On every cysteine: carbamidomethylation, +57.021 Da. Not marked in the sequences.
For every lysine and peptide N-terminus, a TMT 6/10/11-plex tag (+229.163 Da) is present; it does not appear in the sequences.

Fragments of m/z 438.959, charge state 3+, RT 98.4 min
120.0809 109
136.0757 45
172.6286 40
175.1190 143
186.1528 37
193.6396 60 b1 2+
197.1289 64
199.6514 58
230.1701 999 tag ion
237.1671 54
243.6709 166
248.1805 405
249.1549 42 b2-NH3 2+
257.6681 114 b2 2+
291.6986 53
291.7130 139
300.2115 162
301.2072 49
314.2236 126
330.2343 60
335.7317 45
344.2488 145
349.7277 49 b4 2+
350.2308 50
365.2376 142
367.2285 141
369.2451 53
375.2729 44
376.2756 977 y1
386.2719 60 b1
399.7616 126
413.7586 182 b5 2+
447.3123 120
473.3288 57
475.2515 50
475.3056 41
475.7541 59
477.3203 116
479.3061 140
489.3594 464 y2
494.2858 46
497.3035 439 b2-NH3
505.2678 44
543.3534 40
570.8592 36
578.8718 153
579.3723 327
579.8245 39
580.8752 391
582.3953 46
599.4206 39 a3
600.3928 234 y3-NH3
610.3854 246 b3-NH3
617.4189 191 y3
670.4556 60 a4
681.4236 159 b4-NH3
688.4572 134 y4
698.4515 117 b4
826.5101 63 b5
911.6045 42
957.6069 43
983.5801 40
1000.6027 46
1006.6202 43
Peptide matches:
1. RQIAQLK (confidence 0.99)
PTMs: only the fixed ones | Elemental formula: C53[13C]8H109N15[15N]2O14 | Calculated monoisotopic mass: 1313.8549 Da | Bonds covered: 6 of 6 | Measured neutral mass: 1313.855 Da | Stretches of unproven order: none

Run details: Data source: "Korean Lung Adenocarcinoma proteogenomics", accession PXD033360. The sample comes from Homo sapiens. The sample: material: lung tissue; clinical group: never-smoker lung adenocarcinoma without EGFR or ALK alteration; extract: tryptic peptides, high-pH reversed-phase fraction, global proteome; fraction: 15. The proteins were cleaved with trypsin. Instrument: Q Exactive, HCD.